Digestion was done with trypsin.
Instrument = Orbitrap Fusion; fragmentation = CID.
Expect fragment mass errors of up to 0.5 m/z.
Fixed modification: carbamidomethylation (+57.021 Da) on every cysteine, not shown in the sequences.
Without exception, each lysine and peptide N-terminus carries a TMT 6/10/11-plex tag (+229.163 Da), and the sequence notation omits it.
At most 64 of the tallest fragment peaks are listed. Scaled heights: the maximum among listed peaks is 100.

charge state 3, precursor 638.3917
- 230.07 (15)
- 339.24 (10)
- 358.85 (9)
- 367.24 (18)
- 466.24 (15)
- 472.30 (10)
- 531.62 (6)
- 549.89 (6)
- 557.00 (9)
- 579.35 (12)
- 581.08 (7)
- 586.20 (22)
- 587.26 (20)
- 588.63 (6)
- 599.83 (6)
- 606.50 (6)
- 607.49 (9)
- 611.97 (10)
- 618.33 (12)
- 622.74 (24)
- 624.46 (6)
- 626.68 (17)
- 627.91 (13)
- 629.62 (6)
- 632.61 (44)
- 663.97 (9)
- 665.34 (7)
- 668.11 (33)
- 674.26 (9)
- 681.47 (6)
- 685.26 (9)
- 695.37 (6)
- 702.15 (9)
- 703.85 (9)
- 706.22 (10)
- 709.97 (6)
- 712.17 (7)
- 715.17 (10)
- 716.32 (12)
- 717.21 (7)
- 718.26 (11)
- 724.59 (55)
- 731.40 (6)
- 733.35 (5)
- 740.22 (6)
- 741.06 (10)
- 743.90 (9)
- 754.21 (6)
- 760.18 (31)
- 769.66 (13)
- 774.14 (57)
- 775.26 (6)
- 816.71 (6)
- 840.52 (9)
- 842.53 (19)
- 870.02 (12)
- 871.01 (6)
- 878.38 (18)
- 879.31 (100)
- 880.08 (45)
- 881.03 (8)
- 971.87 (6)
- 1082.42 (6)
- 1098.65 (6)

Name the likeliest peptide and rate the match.
HVLHVQLNRPNK (prob. 99%)

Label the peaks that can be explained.
774.14 = y11++, 724.59 = y10++, 632.61 = parent-H2O+++, 668.11 = y9++, 586.20 = b8++, 367.24 = b1+, 466.24 = b2+, 769.66 = b11++, 716.32 = b4+, 579.35 = b3+, 472.30 = b6++ or y2-H2O+, 339.24 = a1+, 358.85 = b4++, 840.52 = y5-NH3+, 663.97 = b9++, 717.21 = b4+ isotope, 1098.65 = y7+, 549.89 = y7++